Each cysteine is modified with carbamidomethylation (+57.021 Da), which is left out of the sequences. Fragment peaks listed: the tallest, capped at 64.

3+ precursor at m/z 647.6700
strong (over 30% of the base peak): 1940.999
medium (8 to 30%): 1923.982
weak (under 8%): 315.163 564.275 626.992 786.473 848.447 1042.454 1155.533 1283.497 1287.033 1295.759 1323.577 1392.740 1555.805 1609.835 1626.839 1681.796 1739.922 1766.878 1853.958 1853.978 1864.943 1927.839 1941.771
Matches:
- SNLAYDIVQLPTGLTGIK, carrying a calcium ion in place of two protons (+37.947 Da) at an undetermined site - about even, 40%
- another sequence or form - about even, 60%
Neutral mass: 1939.988 Da
Peak assignments:
m/z 315.16: b3
m/z 786.47: y8
m/z 1042.45: b9
m/z 1155.53: b10
m/z 1392.74: y13
m/z 1555.81: y14
m/z 1609.84: y15-NH3
m/z 1626.84: y15
m/z 1681.80: b16
m/z 1739.92: y16
m/z 1853.98: y17
m/z 1941.00: prec

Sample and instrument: The sample is from Homo sapiens. Sample conditions: strain: Caco-2; material: cells. Protein cleavage by trypsin. Data were collected on Q Exactive. The peak lists were processed by MaxQuant, which moves fragments of known charge to their 1+ m/z.